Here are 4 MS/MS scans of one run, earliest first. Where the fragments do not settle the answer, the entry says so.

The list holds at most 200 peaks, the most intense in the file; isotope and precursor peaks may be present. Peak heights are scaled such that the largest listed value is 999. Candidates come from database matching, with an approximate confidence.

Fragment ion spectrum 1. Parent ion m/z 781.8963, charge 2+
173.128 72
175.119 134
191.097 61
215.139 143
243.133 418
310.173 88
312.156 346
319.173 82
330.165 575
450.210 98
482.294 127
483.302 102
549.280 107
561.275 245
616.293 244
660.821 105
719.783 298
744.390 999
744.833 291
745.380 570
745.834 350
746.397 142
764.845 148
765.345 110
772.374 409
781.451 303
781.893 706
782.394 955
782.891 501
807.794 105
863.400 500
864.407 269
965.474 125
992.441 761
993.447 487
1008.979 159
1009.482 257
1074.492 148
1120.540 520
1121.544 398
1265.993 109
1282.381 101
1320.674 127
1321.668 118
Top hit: not identified
Precursor neutral mass: 1561.778 Da

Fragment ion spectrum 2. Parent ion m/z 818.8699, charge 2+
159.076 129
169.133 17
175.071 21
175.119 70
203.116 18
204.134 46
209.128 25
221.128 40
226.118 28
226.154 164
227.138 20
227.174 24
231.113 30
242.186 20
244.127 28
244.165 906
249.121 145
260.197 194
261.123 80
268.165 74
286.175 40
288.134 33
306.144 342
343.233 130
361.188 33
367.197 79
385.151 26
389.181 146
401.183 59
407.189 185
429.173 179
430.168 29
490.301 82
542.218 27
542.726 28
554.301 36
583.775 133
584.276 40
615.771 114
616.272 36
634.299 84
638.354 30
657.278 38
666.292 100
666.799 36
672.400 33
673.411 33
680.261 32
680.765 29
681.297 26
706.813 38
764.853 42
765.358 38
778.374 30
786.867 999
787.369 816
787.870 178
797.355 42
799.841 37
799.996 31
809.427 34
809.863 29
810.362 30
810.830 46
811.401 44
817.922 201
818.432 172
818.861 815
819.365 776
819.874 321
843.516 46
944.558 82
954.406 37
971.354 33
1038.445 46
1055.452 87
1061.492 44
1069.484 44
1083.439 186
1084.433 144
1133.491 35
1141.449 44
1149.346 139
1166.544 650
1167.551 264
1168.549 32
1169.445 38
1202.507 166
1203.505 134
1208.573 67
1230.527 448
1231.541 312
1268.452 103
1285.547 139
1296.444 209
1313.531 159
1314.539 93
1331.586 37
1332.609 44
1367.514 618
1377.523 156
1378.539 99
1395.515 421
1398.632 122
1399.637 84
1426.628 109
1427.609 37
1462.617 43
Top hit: TGFTPGQENEFM[+15.9949]IK + a sodium ion in place of a proton (+21.982 Da) (site open)
Estimated confidence: 90%
Precursor neutral mass: 1635.725 Da
Identified fragments: 786.87 -> p-CH4SO++, 787.37 -> p-CH4SO++ M+1, 818.86 -> p++, 819.37 -> p++ M+1, 1166.54 -> y10-CH4SO, 1230.53 -> b11, 306.14 -> b3, 819.87 -> p++ M+2, 1231.54 -> b11 M+1, 1167.55 -> y10-CH4SO M+1, 260.20 -> y2, 1083.44 -> b10, 407.19 -> b4, 787.87 -> p-CH4SO++ M+2, 1202.51 -> a11, 1313.53 -> b12-CH4SO, 1377.52 -> b12, 389.18 -> b4-H2O, 1084.43 -> b10 M+1, 1203.51 -> a11 M+1, 583.78 -> y10-CH4SO++, 343.23 -> y3-CH4SO, 159.08 -> b2, 615.77 -> y10++, 1426.63 -> b13-CH4SO, 666.29 -> y11++, 1314.54 -> b12-CH4SO M+1, 634.30 -> y11-CH4SO++, 490.30 -> y4-CH4SO, 1069.48 -> y9-CH4SO, 584.28 -> y10-CH4SO++ M+1, 1331.59 -> y11, 954.41 -> b9, 616.27 -> y10++ M+1, 666.80 -> y11++ M+1, 554.30 -> y4, 1133.49 -> y9, 288.13 -> b3-H2O, 1168.55 -> y10-CH4SO M+2, 810.36 -> p-H2O++ M+1, 809.86 -> p-H2O++, 242.19 -> y2-H2O

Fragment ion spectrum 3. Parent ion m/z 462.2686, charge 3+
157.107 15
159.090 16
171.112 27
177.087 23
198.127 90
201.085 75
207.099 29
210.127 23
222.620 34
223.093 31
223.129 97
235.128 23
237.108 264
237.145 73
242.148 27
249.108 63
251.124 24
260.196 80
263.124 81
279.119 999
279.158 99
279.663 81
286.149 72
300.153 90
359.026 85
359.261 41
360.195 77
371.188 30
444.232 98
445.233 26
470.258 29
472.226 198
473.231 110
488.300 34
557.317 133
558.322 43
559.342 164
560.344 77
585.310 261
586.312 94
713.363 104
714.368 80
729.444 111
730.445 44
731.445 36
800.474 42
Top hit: REWIAGLAEVIK
Estimated confidence: 99%
PTMs: none | Elemental formula: C64H105N17O17 | Matched intensity: 46% | Cleavages seen: 9 of 11 | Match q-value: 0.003 | Precursor neutral mass: 1383.784 Da
Identified fragments: 585.31 -> b4, 472.23 -> b3, 559.34 -> y5, 557.32 -> a4, 729.44 -> y7, 473.23 -> b3 M+1, 713.36 -> b6, 444.23 -> a3, 586.31 -> b4 M+1, 300.15 -> int(AEV), 714.37 -> b6 M+1, 260.20 -> y2, 560.34 -> y5 M+1, 286.15 -> b2, 730.45 -> y7 M+1, 558.32 -> a4 M+1, 800.47 -> y8, 359.26 -> y3, 731.45 -> y7 M+2, 488.30 -> y4, 371.19 -> int(GLAE), 242.15 -> int(IAG), 445.23 -> a3 M+1, 159.09 -> immonium W

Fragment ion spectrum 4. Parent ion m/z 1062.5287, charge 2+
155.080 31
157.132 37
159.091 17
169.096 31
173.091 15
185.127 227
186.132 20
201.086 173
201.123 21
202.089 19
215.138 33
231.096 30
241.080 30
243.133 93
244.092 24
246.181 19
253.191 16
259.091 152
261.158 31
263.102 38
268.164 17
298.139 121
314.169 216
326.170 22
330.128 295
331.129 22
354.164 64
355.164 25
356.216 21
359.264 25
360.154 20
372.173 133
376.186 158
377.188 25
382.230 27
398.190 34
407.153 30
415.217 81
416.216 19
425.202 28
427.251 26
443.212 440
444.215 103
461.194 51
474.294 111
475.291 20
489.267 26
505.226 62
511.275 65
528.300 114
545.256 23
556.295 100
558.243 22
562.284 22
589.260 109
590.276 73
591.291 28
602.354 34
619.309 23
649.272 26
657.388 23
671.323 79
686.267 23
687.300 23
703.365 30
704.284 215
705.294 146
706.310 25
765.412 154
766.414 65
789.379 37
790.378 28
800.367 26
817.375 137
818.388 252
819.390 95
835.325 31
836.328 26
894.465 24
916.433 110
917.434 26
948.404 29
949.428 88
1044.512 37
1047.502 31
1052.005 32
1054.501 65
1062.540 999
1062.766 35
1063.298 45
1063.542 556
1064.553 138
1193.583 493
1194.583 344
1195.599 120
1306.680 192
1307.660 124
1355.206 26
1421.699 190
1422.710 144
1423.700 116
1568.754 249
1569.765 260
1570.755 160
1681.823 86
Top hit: IAEELMFGEASTGAQNDLVK with an M+1 precursor
Estimated confidence: 40%
Alternatives: IAEELMFGEASTGAQN[+0.9840]DLVK, 10%
Precursor neutral mass: 2123.043 Da (M+1 peak)
Identified fragments under the best match: 443.21 -> b4, 185.13 -> b2, 314.17 -> b3, 528.30 -> a5, 474.29 -> y4, 444.22 -> b4 M+1, 556.30 -> b5, 415.22 -> a4, 157.13 -> a2, 425.20 -> b4-H2O, 359.26 -> y3, 186.13 -> b2 M+1, 246.18 -> y2

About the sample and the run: The biological source of the sample is Nitrospira marina Nb-295. Sample details: strain: Nb-295; material: cells. Protease for the digest: trypsin. Measured on Q Exactive.